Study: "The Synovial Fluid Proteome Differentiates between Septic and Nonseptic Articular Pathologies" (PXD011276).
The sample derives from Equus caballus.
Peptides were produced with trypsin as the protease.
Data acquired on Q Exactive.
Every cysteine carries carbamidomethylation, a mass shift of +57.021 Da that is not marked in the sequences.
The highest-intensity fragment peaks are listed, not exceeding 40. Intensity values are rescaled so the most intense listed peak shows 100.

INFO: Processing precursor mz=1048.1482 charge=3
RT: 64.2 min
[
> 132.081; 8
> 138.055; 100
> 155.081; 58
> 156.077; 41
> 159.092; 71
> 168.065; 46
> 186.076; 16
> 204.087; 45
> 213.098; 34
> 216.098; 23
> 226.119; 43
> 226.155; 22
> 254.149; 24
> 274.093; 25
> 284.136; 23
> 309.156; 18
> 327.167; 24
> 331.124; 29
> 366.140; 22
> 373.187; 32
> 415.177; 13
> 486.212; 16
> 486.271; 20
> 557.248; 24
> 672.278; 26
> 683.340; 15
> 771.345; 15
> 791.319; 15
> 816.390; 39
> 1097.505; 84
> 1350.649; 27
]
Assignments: [(156.077, "y1 +H"), (213.098, "y2 +G"), (284.136, "y3 +A"), (415.177, "y4 +M"), (486.212, "y5 +A"), (557.248, "y6 +A"), (672.278, "y7 +D"), (771.345, "y8 +V"), (1097.505, "y11 +PTQ"), (1350.649, "y14 +PGV"), (791.319, "b9"), (216.098, "internal GGT"), (254.149, "internal PGV"), (309.156, "internal PTQ-H2O"), (327.167, "internal PTQ"), (331.124, "internal SQD"), (373.187, "internal PQF"), (486.271, "internal PQFI"), (159.092, "immonium W")]
Proposed sequence: DTSSGGTGQPQFISQDWPGVPTQVDAAMAGH (very likely)
Elemental formula: C134H200N38O48S
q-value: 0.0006
Protein match: Vitronectin (VTN, F6V881)
Protein's organism: Equus caballus
Peptide ends: one end was not made by the enzyme